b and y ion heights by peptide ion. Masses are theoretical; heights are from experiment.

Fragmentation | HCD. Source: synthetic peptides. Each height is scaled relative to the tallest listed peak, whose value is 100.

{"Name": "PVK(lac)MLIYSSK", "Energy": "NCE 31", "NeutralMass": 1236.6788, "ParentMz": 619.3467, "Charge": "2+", "msms": [[147.113, 86, "y1+"], [197.128, 91, "b2+"], [234.145, 44, "y2+"], [321.177, 50, "y3+"], [397.245, 100, "b3+"], [484.240, 95, "y4+"], [521.286, 20, "y8++"], [528.285, 39, "b4+"], [570.820, 22, "y9++"], [597.324, 47, "y5+"], [641.369, 61, "b5+"], [710.408, 59, "y6+"], [754.453, 23, "b6+"], [841.449, 77, "y7+"], [917.516, 4, "b7+"], [1041.565, 97, "y8+"], [1140.633, 39, "y9+"]]}

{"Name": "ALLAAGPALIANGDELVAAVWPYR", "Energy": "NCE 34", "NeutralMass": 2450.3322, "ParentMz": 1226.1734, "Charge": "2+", "msms": [[175.119, 55, "y1+"], [185.128, 68, "b2+"], [298.213, 69, "b3+"], [369.250, 39, "b4+"], [435.235, 100, "y3+"], [497.308, 18, "b6+"], [594.361, 30, "b7+"], [621.314, 85, "y4+"], [665.398, 30, "b8+"], [778.482, 25, "b9+"], [791.420, 18, "y6+"], [862.457, 40, "y7+"], [961.525, 26, "y8+"], [1074.609, 19, "y9+"], [1203.652, 40, "y10+"], [1375.700, 35, "y12+"], [1489.743, 35, "y13+"], [1560.781, 71, "y14+"], [1673.865, 40, "y15+"]]}

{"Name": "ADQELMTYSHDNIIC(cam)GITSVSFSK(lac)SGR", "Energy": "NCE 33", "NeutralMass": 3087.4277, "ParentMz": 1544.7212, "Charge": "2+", "msms": [[175.119, 34, "y1+"], [315.130, 27, "b3+"], [319.172, 42, "y3+"], [444.173, 59, "b4+"], [557.257, 34, "b5+"], [606.321, 26, "y5+"], [753.389, 16, "y6+"], [789.345, 18, "b7+"], [840.421, 100, "y7+"], [939.489, 23, "y8+"], [1026.521, 34, "y9+"], [1127.569, 69, "y10+"], [1291.526, 21, "b11+"], [1297.675, 68, "y12+"], [1518.653, 28, "b13+"]]}

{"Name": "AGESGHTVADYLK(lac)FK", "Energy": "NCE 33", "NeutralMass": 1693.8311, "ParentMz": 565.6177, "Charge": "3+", "msms": [[129.066, 47, "b2+"], [147.113, 60, "y1+"], [258.108, 10, "b3+"], [294.181, 78, "y2+"], [304.194, 5, "y4++"], [320.638, 5, "b7++"], [370.172, 8, "b8++"], [494.297, 100, "y3+"], [539.221, 8, "b6+"], [607.381, 54, "y4+"], [640.269, 13, "b7+"], [647.346, 16, "y10++"], [675.856, 4, "y11++"], [719.372, 22, "y12++"], [739.337, 13, "b8+"], [770.445, 52, "y5+"], [783.894, 8, "y13++"], [810.374, 10, "b9+"], [812.404, 54, "y14++"], [885.472, 42, "y6+"], [925.401, 28, "b10+"], [956.509, 70, "y7+"], [1055.577, 35, "y8+"], [1088.464, 10, "b11+"], [1156.625, 52, "y9+"]]}

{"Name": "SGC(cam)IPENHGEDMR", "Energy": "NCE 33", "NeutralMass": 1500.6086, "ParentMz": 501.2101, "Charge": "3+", "msms": [[145.061, 13, "b2+"], [175.119, 37, "y1+"], [305.091, 54, "b3+"], [306.159, 96, "y2+"], [372.658, 8, "y6++"], [418.175, 3, "b4+"], [421.186, 4, "y3+"], [429.680, 14, "y7++"], [494.201, 9, "y8++"], [542.727, 100, "y9++"], [550.229, 3, "y4+"], [599.269, 13, "y10++"], [607.250, 31, "y5+"], [744.309, 17, "y6+"], [858.352, 22, "y7+"], [987.395, 14, "y8+"], [1084.448, 23, "y9+"]]}

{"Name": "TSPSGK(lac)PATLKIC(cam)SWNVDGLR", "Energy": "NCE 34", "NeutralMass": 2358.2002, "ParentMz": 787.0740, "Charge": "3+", "msms": [[175.119, 100, "y1+"], [189.087, 12, "b2+"], [286.140, 8, "b3+"], [288.203, 8, "y2+"], [345.224, 18, "y3+"], [373.172, 7, "b4+"], [673.363, 18, "y6+"], [859.442, 9, "y7+"], [946.474, 12, "y8+"]]}

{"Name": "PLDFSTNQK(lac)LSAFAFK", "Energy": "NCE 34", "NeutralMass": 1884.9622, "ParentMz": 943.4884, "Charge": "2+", "msms": [[147.113, 24, "y1+"], [211.144, 30, "b2+"], [294.181, 34, "y2+"], [326.171, 100, "b3+"], [365.218, 30, "y3+"], [473.239, 13, "b4+"], [512.287, 22, "y4+"], [552.272, 8, "b9++"], [583.324, 19, "y5+"], [670.356, 42, "y6+"], [783.440, 18, "y7+"], [903.421, 8, "b8+"], [983.556, 24, "y8+"], [1111.615, 36, "y9+"], [1225.658, 10, "y10+"], [1326.705, 21, "y11+"], [1413.737, 20, "y12+"], [1675.833, 18, "y14+"]]}

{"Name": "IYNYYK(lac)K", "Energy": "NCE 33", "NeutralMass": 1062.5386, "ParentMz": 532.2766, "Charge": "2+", "msms": [[147.113, 9, "y1+"], [277.155, 23, "b2+"], [347.229, 75, "y2+"], [391.198, 7, "b3+"], [475.735, 1, "y6++"], [510.292, 51, "y3+"], [673.356, 38, "y4+"], [787.398, 100, "y5+"], [950.462, 69, "y6+"]]}

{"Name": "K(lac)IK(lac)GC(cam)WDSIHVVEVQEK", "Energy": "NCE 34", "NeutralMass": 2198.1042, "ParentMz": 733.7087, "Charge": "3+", "msms": [[147.113, 39, "y1+"], [276.155, 36, "y2+"], [314.207, 73, "b2+"], [404.214, 39, "y3+"], [484.264, 36, "y8++"], [503.282, 53, "y4+"], [514.324, 54, "b3+"], [571.345, 6, "b4+"], [584.322, 8, "y10++"], [632.325, 54, "y5+"], [641.836, 6, "y11++"], [731.393, 100, "y6+"], [734.875, 37, "y12++"], [814.891, 11, "y13++"], [830.462, 76, "y7+"], [843.401, 16, "y14++"], [967.521, 91, "y8+"], [1080.605, 19, "y9+"], [1167.637, 36, "y10+"], [1282.664, 30, "y11+"], [1468.743, 19, "y12+"]]}

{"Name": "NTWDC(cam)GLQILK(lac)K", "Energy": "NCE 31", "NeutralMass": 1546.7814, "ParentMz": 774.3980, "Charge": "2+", "msms": [[147.113, 57, "y1+"], [216.098, 91, "b2+"], [347.229, 100, "y2+"], [402.177, 27, "b3+"], [460.313, 71, "y3+"], [517.204, 16, "b4+"], [573.397, 36, "y4+"], [666.853, 2, "y10++"], [677.235, 1, "b5+"], [701.456, 29, "y5+"], [734.256, 2, "b6+"], [814.540, 11, "y6+"], [871.561, 37, "y7+"], [1031.592, 1, "y8+"], [1088.483, 1, "b9+"], [1201.567, 1, "b10+"], [1332.698, 1, "y10+"]]}